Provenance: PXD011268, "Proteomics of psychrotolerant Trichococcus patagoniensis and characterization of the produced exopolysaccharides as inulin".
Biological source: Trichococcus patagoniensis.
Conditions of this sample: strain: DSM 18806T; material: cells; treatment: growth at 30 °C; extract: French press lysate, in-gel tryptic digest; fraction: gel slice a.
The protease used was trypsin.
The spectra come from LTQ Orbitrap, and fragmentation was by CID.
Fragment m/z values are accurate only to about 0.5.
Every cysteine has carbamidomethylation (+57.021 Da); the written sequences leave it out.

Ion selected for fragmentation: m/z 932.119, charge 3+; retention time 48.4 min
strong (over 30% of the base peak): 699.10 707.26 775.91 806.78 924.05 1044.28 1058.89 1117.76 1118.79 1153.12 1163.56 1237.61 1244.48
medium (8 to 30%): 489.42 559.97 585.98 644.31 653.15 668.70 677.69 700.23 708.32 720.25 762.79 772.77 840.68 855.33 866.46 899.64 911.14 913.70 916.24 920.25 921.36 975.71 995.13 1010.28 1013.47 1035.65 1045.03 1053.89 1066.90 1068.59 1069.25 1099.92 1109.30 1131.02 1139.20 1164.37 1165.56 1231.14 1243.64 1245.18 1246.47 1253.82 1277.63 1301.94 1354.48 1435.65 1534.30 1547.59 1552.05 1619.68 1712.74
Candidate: LRDDAVWSN[Deamidated]GEPVTANDFVFAWQR - 80%; alternatively other - 20%
What each peak is:
| m/z | ion |
|---|---|
| 1044.28 | b19++ |
| 775.91 | y13++ |
| 1244.48 | b11 |
| 1237.61 | b22-H2O++ |
| 806.78 | y6 or b15++ |
| 707.26 | y5 |
| 995.13 | b18++ |
| 1035.65 | b19-H2O++ |
| 1165.56 | y9-NH3 |
| 1068.59 | y8 |
| 1253.82 | y10 |
| 489.42 | y3 |
| 1301.94 | b23-H2O++ |
| 840.68 | y14++ |
| 1109.30 | b20-H2O++ |